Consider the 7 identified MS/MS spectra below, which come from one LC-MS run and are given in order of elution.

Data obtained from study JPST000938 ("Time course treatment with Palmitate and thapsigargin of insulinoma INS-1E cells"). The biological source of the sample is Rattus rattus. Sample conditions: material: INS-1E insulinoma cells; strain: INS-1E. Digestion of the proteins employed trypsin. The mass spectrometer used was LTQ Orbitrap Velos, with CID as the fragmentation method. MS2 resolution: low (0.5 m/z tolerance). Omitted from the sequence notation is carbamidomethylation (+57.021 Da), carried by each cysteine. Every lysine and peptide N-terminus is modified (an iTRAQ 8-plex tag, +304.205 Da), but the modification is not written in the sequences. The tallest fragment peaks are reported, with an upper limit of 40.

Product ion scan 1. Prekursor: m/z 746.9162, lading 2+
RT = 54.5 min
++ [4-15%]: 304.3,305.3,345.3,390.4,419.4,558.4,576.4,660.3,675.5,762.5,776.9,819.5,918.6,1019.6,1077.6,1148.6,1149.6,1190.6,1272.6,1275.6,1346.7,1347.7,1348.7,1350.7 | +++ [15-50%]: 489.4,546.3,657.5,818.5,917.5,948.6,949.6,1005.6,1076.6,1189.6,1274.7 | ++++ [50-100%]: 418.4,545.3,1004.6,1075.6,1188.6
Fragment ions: y3 +VAR (345.3) | y5 +AE (545.3) | y6 +D (660.3) | y8 +SA (818.5) | y9 +V (917.5) | y10 +S (1004.6) | y11 +A (1075.6) | b1 +L (418.4) | b2 +A (489.4) | b3 +S (576.4) | b4 +V (675.5) | b5 +S (762.5) | b7 +AD (948.6) | b8 +A (1019.6) | b9 +E (1148.6) | b3-H2O (558.4) | b4-H2O (657.5) | a1 (390.4) | b1 iso1 (419.4) | y5 iso1 (546.3) | y8 iso1 (819.5) | y9 iso1 (918.6) | b7 iso1 (949.6) | y10 iso1 (1005.6) | y11 iso1 (1076.6) | b9 iso1 (1149.6)
Peptide matches:
1. LASVSADAEVAR, 0.99
PTMs: only the fixed ones; Monoisotopic mass: 1491.8200 Da; Precursor mass error: -1.4 ppm; Intensity explained: 77%; Bond coverage: 9 of 11

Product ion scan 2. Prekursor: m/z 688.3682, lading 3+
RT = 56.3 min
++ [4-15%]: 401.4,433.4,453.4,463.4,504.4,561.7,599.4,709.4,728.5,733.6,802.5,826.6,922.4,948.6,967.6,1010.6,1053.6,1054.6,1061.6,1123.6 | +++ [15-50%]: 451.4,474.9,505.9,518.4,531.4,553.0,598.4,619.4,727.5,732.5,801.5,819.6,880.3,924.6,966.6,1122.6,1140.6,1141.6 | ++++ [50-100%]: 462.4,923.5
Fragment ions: y1 +K (451.4) | y2 +M[Oxidation] (598.4) | y3 +E (727.5) | y4 +V (826.6) | y5 +P (923.5) | y5++ (462.4) | y6 +S (1010.6) | y6++ (505.9) | b1 +Q (433.4) | b2 +A (504.4) | b3 +D (619.4) | b4 +L (732.5) | b5 +S (819.6) | b6 +F (966.6) | b7 +S (1053.6) | b8 +S (1140.6) | y3-H2O (709.4) | b5-H2O (801.5) | b6-H2O (948.6) | b6-H2O++ (474.9) | b7-H2O++ (518.4) | b8-H2O (1122.6) | y2 iso1 (599.4) | y3 iso1 (728.5) | y5 iso1 (924.6) | b6 iso1 (967.6) | b7 iso1 (1054.6) | b8-H2O iso1 (1123.6) | b8 iso1 (1141.6)
Peptide matches:
1. QADLSFSSPVEM[Oxidation]K, 0.99
PTMs: oxidation on M12; Monoisotopic mass: 2062.0866 Da; Precursor mass error: -1.9 ppm; Intensity explained: 82%; Bond coverage: 12 of 12; Protein: Heterogeneous nuclear ribonucleoprotein C (Hnrnpc, G3V9R8)

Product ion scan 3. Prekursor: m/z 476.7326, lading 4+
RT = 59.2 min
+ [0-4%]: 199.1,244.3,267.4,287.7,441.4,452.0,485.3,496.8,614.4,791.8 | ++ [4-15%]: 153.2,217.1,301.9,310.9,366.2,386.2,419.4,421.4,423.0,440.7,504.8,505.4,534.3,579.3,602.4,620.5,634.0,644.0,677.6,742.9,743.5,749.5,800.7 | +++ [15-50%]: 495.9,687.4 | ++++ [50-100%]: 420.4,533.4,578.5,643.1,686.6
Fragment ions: y3 +FYR (485.3) | y4 +E (614.4) | y6++ +HE (440.7) | y8++ +FQ (578.5) | y9++ +E (643.1) | y10++ +S (686.6) | y11++ +I (742.9) | b1 +D (420.4) | b2 +I (533.4) | b3 +S (620.5) | b3++ (310.9) | b4 +E (749.5) | y9-H2O++ (634.0) | b3-H2O (602.4) | a2 (505.4) | y11+++ or y7-H2O++ (495.9) | b1 iso1 (421.4) | b2 iso1 (534.3)
Peptide matches:
1. DISEFQHEEFYR, 0.99
PTMs: only the fixed ones; Monoisotopic mass: 1902.9055 Da; Precursor mass error: -2.2 ppm; Intensity explained: 79%; Bond coverage: 7 of 11; Protein: Heat shock protein 75 kDa, mitochondrial (Trap1, Q5XHZ0)

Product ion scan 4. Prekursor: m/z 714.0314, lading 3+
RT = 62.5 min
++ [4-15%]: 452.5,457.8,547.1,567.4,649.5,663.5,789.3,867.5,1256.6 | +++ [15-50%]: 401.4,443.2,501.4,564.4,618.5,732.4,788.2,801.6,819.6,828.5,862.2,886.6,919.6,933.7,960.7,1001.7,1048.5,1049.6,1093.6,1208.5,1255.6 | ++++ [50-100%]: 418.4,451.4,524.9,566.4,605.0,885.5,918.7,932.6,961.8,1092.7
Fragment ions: y1 +K (451.4) | y2 +D (566.4) | y4 +DM[Oxidation] (828.5) | y5 +G (885.5) | y5++ (443.2) | y6 +Y (1048.5) | y6++ (524.9) | y7 +C (1208.5) | y7++ (605.0) | y12++ (862.2) | b1 +I (418.4) | b3 +SL (618.5) | b4 +N (732.4) | b5 +S (819.6) | b6 +L (932.6) | b7 +C (1092.7) | b7++ (547.1) | b8 +Y (1255.6) | b11++ +GDM[Oxidation] (788.2) | y5-H2O (867.5) | b5-H2O (801.6) | b6-H2O++ (457.8) | y1 iso1 (452.5) | y2 iso1 (567.4) | y5 iso1 (886.6) | b6 iso1 (933.7) | y6 iso1 (1049.6) | b7 iso1 (1093.6) | b8 iso1 (1256.6)
Peptide matches:
1. ISLNSLCYGDM[Oxidation]DK, 0.99
PTMs: oxidation on M11; Monoisotopic mass: 2139.0802 Da; Precursor mass error: -3.6 ppm; Intensity explained: 75%; Bond coverage: 10 of 12; Protein: Copine 3 (Cpne3, D3ZLA3)

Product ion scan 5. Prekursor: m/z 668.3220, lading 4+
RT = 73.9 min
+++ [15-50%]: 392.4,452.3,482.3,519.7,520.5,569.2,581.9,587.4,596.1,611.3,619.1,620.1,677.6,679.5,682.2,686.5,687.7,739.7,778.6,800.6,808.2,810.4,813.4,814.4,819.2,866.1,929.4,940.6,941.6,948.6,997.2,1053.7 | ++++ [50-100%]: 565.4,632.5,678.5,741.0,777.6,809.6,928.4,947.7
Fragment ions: y3 +FCR (482.3) | y4 +E (611.3) | y6 +SD (813.4) | y7 +D (928.4) | y12++ (741.0) | y13++ +H (809.6) | y14++ +L (866.1) | y15++ +Y (947.7) | y16++ +V (997.2) | b1 +F (452.3) | b2 +L (565.4) | b3 +L (678.5) | b4 +V (777.6) | b5 +Y (940.6) | b6 +L (1053.7) | b7++ +H (596.1) | b9++ +GD (682.2) | b10++ +D (739.7) | b11++ +H (808.2) | b12+++ +Q (581.9) | b13+++ +D (620.1) | b3 iso1 (679.5) | b4 iso1 (778.6) | y6 iso1 (814.4) | y7 iso1 (929.4) | b5 iso1 (941.6)
Peptide matches:
1. FLLVYLHGDDHQDSDEFCR, 0.90
PTMs: only the fixed ones; Monoisotopic mass: 2669.2487 Da; Precursor mass error: +3.8 ppm; Intensity explained: 73%; Bond coverage: 14 of 18

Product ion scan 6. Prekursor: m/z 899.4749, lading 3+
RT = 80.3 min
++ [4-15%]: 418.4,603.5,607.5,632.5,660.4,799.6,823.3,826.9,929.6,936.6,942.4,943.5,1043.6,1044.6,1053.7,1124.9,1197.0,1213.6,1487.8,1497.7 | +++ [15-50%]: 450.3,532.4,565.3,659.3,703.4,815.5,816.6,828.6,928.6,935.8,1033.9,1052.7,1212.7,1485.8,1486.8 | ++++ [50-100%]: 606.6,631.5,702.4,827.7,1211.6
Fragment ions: y3 +FQR (450.3) | y4 +D (565.3) | y5 +H (702.4) | y6 +I (815.5) | y7 +I (928.6) | y8 +D (1043.6) | y10 +PA (1211.6) | y10++ (606.6) | y14 (1497.7) | y15++ +F (823.3) | y17++ +PQ (935.8) | y19++ +PV (1033.9) | b1 +I (418.4) | b2 +N (532.4) | b3 +V (631.5) | b7 (1052.7) | b12 (1485.8) | a3 (603.5) | a5 (799.6) | b14++ or b5 (827.7) | b3 iso1 (632.5) | y5 iso1 (703.4) | y6 iso1 (816.6) | y7 iso1 (929.6) | y8 iso1 (1044.6) | b7 iso1 (1053.7) | y10 iso1 (1212.7) | b12 iso1 (1486.8)
Peptide matches:
1. INVPVPQFGGGDPADIIHDFQR, 0.99
PTMs: only the fixed ones; Monoisotopic mass: 2695.4025 Da; Precursor mass error: +0.1 ppm; Intensity explained: 81%; Bond coverage: 13 of 21; Protein: Integral membrane protein 2C (Itm2c, Q5PQL7)

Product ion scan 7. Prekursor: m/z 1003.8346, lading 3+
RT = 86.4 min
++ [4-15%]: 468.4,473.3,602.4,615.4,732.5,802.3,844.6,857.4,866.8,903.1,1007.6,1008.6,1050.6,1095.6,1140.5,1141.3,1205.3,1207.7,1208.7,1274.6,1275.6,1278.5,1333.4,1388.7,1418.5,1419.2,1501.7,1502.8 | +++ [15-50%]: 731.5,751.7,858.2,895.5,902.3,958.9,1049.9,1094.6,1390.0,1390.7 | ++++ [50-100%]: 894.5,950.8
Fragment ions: y4 (473.3) | y5 +E (602.4) | y6 +E (731.5) | y7 +Y (894.5) | y8 +L (1007.6) | y9 +S (1094.6) | y10 +L (1207.7) | b1 +Y (468.4) | b2 +F (615.4) | b4 +TQ (844.6) | b8 (1274.6) | b9 +N (1388.7) | b10 +L (1501.7) | b10++ (751.7) | b12++ +TE (866.8) | b13++ +A (902.3) | b14++ +L (958.9) | b17++ +SLY (1140.5) | b20++ +EEQ (1333.4) | b21++ +L (1390.0) | b22++ +G (1418.5) | y12-NH3 (1390.7) | b12-H2O++ (857.4) | b16-H2O++ (1049.9) | y6 iso1 (732.5) | y7 iso1 (895.5) | y8 iso1 (1008.6) | y9 iso1 (1095.6) | y10 iso1 (1208.7) | b8 iso1 (1275.6) | b10 iso1 (1502.8)
Peptide matches:
1. YFTQGNCVNLTEALSLYEEQLGR, 0.99
PTMs: only the fixed ones; Monoisotopic mass: 3008.4856 Da; Precursor mass error: -1.2 ppm; Intensity explained: 74%; Bond coverage: 17 of 22